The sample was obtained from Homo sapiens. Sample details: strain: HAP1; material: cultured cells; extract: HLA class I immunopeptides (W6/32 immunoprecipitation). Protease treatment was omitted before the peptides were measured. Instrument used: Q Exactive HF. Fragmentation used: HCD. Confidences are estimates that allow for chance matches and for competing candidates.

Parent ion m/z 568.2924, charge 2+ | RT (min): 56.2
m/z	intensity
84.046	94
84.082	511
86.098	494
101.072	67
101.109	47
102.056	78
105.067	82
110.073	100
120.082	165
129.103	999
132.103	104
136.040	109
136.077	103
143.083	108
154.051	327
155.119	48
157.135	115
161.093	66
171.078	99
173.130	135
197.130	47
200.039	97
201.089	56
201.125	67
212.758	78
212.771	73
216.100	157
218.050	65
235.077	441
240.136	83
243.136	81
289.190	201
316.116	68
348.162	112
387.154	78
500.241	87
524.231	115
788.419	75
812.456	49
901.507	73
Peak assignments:
y2 +AA 161.093
y3 +K 289.190
y8 788.419
y9 +L 901.507
b2 +SM[Oxidation] 235.077
b3 +L 348.162
y2-H2O 143.083
b2-CH4SO 171.078
AED internal 316.116
AEDA internal 387.154
immonium E-H2O 84.046
immonium K-NH3 84.082
immonium L/I 86.098
immonium K 101.109
immonium E 102.056
Top candidate: SM[Oxidation]LAEDAIKAA, probability 90%
Chemical formula: C47H82N12O18S; Calculated monoisotopic mass: 1134.5591 Da; Error: +9.8 ppm; Bond coverage: 4 of 10; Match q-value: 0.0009; Protein match: Iron-sulfur cluster assembly enzyme ISCU (ISCU, Q9H1K1); Protein positions: 139-149; Neutral mass: 1134.570 Da; Order taken from the database: S1-M2, A4-I8